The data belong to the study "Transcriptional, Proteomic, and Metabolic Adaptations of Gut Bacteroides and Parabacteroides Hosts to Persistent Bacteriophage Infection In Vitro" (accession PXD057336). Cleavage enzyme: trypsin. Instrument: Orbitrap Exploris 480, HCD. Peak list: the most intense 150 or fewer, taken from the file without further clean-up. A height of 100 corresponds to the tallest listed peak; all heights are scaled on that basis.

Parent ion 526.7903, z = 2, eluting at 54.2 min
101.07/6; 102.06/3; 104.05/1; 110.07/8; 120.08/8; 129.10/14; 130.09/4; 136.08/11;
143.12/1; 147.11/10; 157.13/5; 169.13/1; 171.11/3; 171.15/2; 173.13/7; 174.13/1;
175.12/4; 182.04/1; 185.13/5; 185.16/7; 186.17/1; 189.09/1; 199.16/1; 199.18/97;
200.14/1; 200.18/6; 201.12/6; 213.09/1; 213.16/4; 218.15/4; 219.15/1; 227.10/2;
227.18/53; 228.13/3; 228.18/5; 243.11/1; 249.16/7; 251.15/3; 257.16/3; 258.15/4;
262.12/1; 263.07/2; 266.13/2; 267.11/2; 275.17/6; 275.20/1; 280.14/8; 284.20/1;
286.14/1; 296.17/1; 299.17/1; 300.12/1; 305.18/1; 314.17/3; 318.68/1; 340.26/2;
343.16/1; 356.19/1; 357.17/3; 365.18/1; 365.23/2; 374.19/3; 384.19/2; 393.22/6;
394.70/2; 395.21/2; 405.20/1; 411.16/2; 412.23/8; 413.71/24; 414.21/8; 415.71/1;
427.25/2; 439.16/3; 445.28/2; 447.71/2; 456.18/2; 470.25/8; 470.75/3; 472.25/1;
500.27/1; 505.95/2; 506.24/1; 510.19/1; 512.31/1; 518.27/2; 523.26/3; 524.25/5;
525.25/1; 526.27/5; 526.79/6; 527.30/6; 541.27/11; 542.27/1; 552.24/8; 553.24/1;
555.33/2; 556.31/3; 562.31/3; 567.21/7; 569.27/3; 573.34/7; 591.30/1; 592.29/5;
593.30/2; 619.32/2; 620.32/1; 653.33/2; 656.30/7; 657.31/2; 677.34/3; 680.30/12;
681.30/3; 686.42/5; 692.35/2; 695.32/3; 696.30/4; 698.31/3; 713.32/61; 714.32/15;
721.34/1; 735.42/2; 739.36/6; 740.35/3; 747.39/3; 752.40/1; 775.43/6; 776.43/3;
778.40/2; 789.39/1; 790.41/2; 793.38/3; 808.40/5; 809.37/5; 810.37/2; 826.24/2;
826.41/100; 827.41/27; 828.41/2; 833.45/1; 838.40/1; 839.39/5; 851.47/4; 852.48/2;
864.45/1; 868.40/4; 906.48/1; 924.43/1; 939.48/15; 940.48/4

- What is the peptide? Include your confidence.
  LLLGDEHQK, probability 99%

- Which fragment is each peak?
  147.11	y1+
275.17	y2+
412.23	y3+
541.27	y4+
656.30	y5+
713.32	y6+
357.17	y6++
826.41	y7+
413.71	y7++
939.48	y8+
470.25	y8++
227.18	b2+
340.26	b3+
512.31	b5+
129.10	y1-H2O+
130.09	y1-NH3+
257.16	y2-H2O+
258.15	y2-NH3+
523.26	y4-H2O+
524.25	y4-NH3+
696.30	y6-NH3+
808.40	y7-H2O+
809.37	y7-NH3+
199.18	a2+
518.27	parent-NH3++
526.79	parent++
143.12	int LG-CO
171.11	int LG
266.13	int HQ
267.11	int EH
284.20	int LLG
286.14	int LGD
439.16	int GDEH
510.19	int DEHQ
101.07	Imm-Q
102.06	Imm-E
110.07	Imm-H
200.18	a2+ isotope
228.18	b2+ isotope
414.21	y7++ isotope
470.75	y8++ isotope
525.25	y4-NH3+ isotope
542.27	y4+ isotope
714.32	y6+ isotope
810.37	y7-NH3+ isotope
827.41	y7+ isotope
828.41	y7+ 2nd isotope
940.48	y8+ isotope